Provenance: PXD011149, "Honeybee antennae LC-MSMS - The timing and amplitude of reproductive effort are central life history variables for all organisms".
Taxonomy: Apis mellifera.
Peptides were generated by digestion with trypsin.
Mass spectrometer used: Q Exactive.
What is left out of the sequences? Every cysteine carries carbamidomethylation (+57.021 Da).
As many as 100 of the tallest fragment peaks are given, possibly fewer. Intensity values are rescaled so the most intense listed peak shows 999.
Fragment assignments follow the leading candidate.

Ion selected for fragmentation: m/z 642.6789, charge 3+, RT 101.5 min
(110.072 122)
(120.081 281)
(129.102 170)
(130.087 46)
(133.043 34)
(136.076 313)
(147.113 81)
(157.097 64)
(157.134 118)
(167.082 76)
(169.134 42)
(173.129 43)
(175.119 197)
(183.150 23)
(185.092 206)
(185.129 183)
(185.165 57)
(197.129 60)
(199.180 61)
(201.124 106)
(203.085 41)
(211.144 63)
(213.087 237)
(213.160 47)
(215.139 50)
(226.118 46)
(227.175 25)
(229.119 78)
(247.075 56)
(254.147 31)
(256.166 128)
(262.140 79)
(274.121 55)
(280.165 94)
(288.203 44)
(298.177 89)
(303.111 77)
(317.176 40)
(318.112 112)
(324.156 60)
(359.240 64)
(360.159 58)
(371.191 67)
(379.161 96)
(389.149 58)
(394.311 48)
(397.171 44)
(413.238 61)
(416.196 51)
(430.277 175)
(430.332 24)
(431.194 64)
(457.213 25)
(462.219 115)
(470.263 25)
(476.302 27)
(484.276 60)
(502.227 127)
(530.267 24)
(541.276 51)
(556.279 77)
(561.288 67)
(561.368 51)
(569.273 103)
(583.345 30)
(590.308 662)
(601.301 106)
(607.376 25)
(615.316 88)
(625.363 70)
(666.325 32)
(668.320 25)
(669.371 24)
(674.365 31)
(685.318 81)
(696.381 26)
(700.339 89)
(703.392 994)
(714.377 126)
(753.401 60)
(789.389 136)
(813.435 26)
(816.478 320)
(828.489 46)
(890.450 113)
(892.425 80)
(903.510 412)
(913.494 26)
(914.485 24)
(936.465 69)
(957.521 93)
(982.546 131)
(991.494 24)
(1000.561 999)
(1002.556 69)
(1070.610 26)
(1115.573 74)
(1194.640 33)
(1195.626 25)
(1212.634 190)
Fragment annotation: [(175.119, "y1 +R"), (288.203, "y2 +L"), (359.240, "y3 +A"), (430.277, "y4 +A"), (590.308, "y5 +C"), (703.392, "y6 +I"), (816.478, "y7 +I"), (903.510, "y8 +S"), (1000.561, "y9 +P"), (1212.634, "y11 +PD"), (185.129, "b2 +LA"), (256.166, "b3 +A"), (502.227, "b5 +MD"), (615.316, "b6 +L"), (982.546, "y9-H2O"), (1194.640, "y11-H2O"), (696.381, "b7-H2O"), (157.134, "a2"), (157.097, "int(PS-CO)"), (167.082, "int(PS-H2O)"), (169.134, "int(VP-CO)"), (173.129, "int(SI-CO)"), (185.092, "int(PS)"), (185.165, "int(LV-CO)"), (197.129, "int(VP)"), (199.180, "int(II-CO)"), (201.124, "int(SI)"), (203.085, "int(AM)"), (213.087, "int(PD)"), (213.160, "int(LV)"), (227.175, "int(II)"), (229.119, "int(DL)"), (247.075, "int(MD)"), (274.121, "int(IC)"), (280.165, "int(PSI-H2O)"), (298.177, "int(PSI)"), (303.111, "int(CAA)"), (318.112, "int(AMD)"), (360.159, "int(MDL)"), (389.149, "int(AAMD)"), (397.171, "int(PDPS)"), (416.196, "int(ICAA)"), (431.194, "int(AMDL)"), (133.043, "imm. C(cam)")]
Rank 1: LAAMDLVPDPSIICAALR
ID confidence: high
Modifications: only the fixed ones
Precursor mass error: +1.8 ppm
Bond coverage: 14 of 17
Protein: Cytochrome c oxidase subunit 5A, mitochondrial (408837, A0A7M7R4R1)
Taxon: Apis mellifera
Neutral mass: 1925.015 Da